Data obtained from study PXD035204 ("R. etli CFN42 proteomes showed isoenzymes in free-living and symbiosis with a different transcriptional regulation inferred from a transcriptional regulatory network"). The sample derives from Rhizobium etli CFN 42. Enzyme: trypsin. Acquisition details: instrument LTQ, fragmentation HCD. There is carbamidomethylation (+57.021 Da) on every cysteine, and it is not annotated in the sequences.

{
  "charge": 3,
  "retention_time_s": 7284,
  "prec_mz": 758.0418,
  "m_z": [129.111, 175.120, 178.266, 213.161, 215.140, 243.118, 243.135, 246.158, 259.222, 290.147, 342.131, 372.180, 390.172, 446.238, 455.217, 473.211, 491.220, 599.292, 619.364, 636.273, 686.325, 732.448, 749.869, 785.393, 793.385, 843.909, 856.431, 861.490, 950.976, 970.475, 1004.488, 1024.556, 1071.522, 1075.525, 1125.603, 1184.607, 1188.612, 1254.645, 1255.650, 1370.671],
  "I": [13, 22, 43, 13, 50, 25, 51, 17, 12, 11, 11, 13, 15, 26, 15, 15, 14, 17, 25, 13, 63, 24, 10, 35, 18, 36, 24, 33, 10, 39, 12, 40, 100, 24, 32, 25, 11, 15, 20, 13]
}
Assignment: LEETLTSGADAITNAVSGTHER, 0.99
Calculated mass: 2271.0979 Da; Error: +2.5 ppm; Explained intensity: 56%; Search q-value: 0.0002; Protein: Hypothetical conserved protein (RHE_CH02340, Q2K7R6); Residues: 1037-1058; Stretches of unproven order: L1-E2, T4-L5, G8-A9, G18-E21
Matched peaks:
175.120: y1
599.292: y5
686.325: y6
785.393: y7
856.431: y8
970.475: y9
1071.522: y10
1184.607: y11
1255.650: y12
1370.671: y13
749.869: y15²⁺
793.385: y16²⁺
843.909: y17²⁺
950.976: y19²⁺
243.135: b2
372.180: b3
455.217: b4-H2O
215.140: a2